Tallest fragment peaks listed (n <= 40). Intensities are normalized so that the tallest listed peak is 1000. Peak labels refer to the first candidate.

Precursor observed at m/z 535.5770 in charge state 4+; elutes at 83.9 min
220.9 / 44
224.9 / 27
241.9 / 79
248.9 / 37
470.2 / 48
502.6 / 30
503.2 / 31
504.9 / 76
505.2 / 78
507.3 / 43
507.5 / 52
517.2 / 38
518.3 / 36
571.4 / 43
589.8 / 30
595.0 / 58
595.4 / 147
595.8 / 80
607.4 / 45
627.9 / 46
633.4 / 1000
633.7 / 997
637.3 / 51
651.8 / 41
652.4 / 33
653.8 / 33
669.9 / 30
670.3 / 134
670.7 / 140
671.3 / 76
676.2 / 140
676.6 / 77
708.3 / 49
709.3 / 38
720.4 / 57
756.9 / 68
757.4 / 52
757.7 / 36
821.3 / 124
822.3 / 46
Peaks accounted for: 470.2 (y4), 607.4 (y5), 720.4 (y6), 595.4 (y10^2+), 651.8 (y11^2+), 821.3 (y14^2+), 633.4 (y17^3+), 676.2 (y18^3+), 653.8 (b12^2+), 670.3 (y18-18^3+)
Sequences that fit:
- LQDAAKPILEINLLHPLIK (confidence 0.99)
Mods: none
Calculated monoisotopic mass: 2138.2827 Da
Mass error: -1.8 ppm
Bonds covered: 9 of 18
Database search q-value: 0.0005
Protein match: Chaperone protein HtpG (htpG, A0A7Y2R8K5)

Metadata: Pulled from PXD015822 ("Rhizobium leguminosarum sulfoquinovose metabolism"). Origin (species): Rhizobium cf. leguminosarum. Sample details: material: whole cell lysate; treatment: sulfoquinovose. Peptides were generated by digestion with trypsin. Recorded with CID fragmentation (instrument: LTQ Orbitrap Elite). Fragments were measured at unit resolution, so match them within 0.5 m/z.